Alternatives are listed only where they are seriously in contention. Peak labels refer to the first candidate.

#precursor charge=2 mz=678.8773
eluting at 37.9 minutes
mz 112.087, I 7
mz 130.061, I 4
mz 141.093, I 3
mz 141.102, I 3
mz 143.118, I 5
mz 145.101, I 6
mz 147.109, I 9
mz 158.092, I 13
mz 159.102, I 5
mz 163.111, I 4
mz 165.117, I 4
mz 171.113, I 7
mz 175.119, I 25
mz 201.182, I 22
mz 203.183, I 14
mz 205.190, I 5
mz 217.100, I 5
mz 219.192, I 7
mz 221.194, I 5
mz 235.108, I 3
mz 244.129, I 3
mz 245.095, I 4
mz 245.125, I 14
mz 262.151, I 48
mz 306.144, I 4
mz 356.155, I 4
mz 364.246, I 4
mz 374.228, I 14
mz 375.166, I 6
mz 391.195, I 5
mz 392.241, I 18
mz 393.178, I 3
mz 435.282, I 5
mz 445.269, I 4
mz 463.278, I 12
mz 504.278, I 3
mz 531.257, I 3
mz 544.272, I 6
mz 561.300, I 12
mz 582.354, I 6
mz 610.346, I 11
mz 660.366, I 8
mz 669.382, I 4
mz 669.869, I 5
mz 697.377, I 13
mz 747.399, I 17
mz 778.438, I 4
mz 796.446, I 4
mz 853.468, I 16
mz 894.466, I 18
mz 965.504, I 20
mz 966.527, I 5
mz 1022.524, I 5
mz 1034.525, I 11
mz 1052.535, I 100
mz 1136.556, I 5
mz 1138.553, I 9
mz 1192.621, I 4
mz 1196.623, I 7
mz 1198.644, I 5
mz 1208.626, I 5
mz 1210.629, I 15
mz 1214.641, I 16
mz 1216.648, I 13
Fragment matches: 175.119 (y1), 262.151 (y2), 391.195 (y3), 504.278 (y4), 561.300 (y5), 660.366 (y6), 747.399 (y7), 894.466 (y8), 965.504 (y9), 392.241 (b1), 463.278 (b2), 610.346 (b3), 697.377 (b4), 796.446 (b5), 853.468 (b6), 158.092 (y1-NH3), 245.125 (y2-NH3), 544.272 (y5-NH3), 445.269 (b2-H2O), 778.438 (b5-H2O), 364.246 (a1), 435.282 (a2), 582.354 (a3), 669.382 (a4), 669.869 (prec-H2O²⁺), 143.118 (int GL-CO), 171.113 (int GL), 235.108 (int FS), 244.129 (int SVG), 306.144 (int AFS), 112.087 (imm(R-NH3))
Peptide matches:
- [iTRAQ8plex]-SAFSVGLESR, strong
Mass error: +3.6 ppm
Intensity explained: 49%
Cleavages seen: 9 of 9
Order not fixed by the main ion series: none

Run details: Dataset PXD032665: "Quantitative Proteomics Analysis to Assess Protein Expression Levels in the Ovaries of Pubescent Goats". Species: Capra hircus. Sample details: strain: Anhui white goat; material: ovary; itraq mix: prepubertal and pubertal ovaries. Proteolysis was carried out with trypsin. The instrument was Q Exactive HF.